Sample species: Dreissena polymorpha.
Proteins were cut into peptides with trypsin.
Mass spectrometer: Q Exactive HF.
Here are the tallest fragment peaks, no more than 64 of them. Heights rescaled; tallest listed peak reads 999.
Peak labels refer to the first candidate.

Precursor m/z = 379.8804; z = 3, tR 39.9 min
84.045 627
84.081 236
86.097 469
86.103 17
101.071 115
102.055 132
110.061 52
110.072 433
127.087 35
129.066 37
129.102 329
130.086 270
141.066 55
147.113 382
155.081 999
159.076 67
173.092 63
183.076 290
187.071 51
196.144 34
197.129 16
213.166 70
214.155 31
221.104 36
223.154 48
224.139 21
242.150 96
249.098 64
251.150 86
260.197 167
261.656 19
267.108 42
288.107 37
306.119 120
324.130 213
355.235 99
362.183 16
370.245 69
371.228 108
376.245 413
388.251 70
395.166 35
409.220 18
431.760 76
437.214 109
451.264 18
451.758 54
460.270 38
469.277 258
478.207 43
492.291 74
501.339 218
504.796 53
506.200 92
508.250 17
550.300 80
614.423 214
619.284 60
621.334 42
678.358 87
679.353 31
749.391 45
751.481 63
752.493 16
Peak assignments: E-H2O immonium = 84.045; L/I immonium = 86.097; H immonium = 110.072; y6^2+ = 376.245; y1 = 147.113; y1-H2O = 129.102; b2-H2O = 183.076; y1-NH3 = 130.086; y8^2+ = 469.277; K-NH3 immonium = 84.081; y4 = 501.339; y5 = 614.423; internal GEH = 324.130; y2 = 260.197; a1 = 102.055; internal GEH-H2O = 306.119; Q immonium = 101.071; internal GEHL = 437.214; y3-NH3 = 371.228; internal LLQ = 355.235; internal LQ = 242.150; b5-H2O = 506.200; internal HL = 251.150; y7-H2O^2+ = 431.760; internal HLLQ = 492.291; y3 = 388.251; y3-H2O = 370.245; internal GE-CO = 159.076; internal EH-H2O = 249.098; a2 = 173.092; y6 = 751.481; b6-H2O = 619.284; y9^2+ = 504.796; internal GE = 187.071; internal HL-CO = 223.154; internal EH = 267.108; y8-H2O^2+ = 460.270; internal AG = 129.066; internal AGEH = 395.166; internal LQ-CO = 214.155
Peptide matches:
- EAGEHLLQIK [99%]
PTMs: none | Chemical formula: C50H84N14O16 | Monoisotopic mass: 1136.6190 Da | Precursor error: +0.3 ppm | Intensity explained: 78% | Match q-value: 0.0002 | Taxon: Dreissena polymorpha | Measured neutral mass: 1136.619 Da